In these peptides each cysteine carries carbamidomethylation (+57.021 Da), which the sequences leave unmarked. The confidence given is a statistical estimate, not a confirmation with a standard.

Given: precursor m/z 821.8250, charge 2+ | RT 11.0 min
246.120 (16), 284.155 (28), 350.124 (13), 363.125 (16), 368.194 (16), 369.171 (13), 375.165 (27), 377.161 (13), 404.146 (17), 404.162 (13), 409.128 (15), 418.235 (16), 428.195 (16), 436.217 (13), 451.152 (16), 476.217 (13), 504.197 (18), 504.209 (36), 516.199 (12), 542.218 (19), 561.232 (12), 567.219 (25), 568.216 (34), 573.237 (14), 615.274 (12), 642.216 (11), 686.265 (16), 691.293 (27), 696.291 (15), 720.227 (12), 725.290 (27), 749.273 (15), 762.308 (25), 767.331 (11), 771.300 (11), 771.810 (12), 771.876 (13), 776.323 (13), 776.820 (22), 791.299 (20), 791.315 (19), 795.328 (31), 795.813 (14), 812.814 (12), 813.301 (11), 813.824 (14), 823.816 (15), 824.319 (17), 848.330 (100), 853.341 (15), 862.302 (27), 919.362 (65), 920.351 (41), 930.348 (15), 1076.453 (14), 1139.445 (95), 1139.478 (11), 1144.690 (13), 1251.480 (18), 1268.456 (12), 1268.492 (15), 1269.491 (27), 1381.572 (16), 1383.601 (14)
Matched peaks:
| m/z | ion |
|---|---|
| 567.219 | y4 |
| 791.315 | y6 |
| 848.330 | y7 |
| 919.362 | y8 |
| 1139.445 | y10 |
| 1268.492 | y11 |
| 1381.572 | y12 |
| 691.293 | y12++ |
| 771.300 | y13++ |
| 375.165 | b3 |
| 504.209 | b4 |
| 561.232 | b5 |
| 795.328 | b7 |
| 1076.453 | b10 |
| 686.265 | y5-H2O |
| 1251.480 | y11-NH3 |
| 762.308 | y13-H2O++ |
| 767.331 | a7 |
| 812.814 | p-H2O++ |
| 813.301 | p-NH3++ |
Candidates:
- TCLEGYAGSHCEMK, probability 99%
Mods: only the fixed ones
Molecular formula: C66H103N19O24S3
Precursor mass error: -14.1 ppm
Explained intensity: 44%
Backbone bonds with an ion: 9 of 13
Precursor neutral mass: 1641.635 Da

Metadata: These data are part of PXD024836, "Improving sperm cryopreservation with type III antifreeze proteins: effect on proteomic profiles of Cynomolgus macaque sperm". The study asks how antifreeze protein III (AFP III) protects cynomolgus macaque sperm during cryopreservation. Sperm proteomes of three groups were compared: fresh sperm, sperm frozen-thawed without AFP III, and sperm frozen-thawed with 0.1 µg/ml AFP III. The sample: organism: Macaca fascicularis; material: sperm. Protein cleavage by trypsin. Instrument | timsTOF Pro.